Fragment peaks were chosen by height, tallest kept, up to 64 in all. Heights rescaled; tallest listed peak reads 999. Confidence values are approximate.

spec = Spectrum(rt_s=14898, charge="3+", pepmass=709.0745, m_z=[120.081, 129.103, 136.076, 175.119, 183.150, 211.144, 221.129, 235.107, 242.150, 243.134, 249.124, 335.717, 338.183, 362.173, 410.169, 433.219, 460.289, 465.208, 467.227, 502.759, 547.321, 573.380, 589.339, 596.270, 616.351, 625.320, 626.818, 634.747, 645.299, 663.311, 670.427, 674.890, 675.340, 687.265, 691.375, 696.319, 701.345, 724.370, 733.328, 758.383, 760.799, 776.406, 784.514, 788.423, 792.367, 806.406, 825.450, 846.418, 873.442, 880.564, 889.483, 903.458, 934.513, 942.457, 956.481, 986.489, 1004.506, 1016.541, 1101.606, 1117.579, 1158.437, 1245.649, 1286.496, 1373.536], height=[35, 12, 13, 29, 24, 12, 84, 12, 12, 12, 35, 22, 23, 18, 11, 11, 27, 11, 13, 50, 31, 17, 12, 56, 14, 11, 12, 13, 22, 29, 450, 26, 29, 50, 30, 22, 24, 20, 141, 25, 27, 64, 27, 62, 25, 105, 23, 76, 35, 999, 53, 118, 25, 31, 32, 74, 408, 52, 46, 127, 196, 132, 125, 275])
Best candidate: TPPHTELLDLQPLPITALR - 99%
Monoisotopic mass: 2124.1943 Da; Precursor error: +3.5 ppm; Cleavages seen: 8 of 18; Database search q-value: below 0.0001; Protein match: Putative activating signal cointegrator 1 complex subunit 3 family 1 ASCC3L1 (BN1205_063760, A0A125YK31); Protein positions: 1349-1367; Residues the ladder does not order: T1-H4, T5-E6, L10-Q11, P12-L13, P14-I15, T16-L18
Peak identities: y1 175.119; int(PL-CO) 183.150; int(PL) 211.144; int(LQ) 242.150; int(EL) 243.134; y6²⁺ 335.717; b4 433.219; y4 460.289; int(PHTE) 465.208; b9²⁺ 502.759; b6-H2O 645.299; b6 663.311; y6 670.427; int(PHTELL) 691.375; b7-H2O 758.383; y8 880.564; b8 889.483; b9-H2O 986.489; b9 1004.506; b11 1245.649

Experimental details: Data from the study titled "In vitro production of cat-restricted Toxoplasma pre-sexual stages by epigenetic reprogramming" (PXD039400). Species in the dataset: Homo sapiens and Toxoplasma gondii RH. Conditions of this sample: strain: RH AP2XII-1 mAID / AP2XI-2 mAID; material: infected human foreskin fibroblast cells; genotype: AP2XII-1 and AP2XI-2 conditional double knockdown (auxin-inducible degron); treatment: indole-3-acetic acid (AP2 depletion); time: 48 h; medium: DMEM with 10% fetal bovine serum. Enzyme: trypsin. Measurements were performed with Q Exactive HF as the instrument.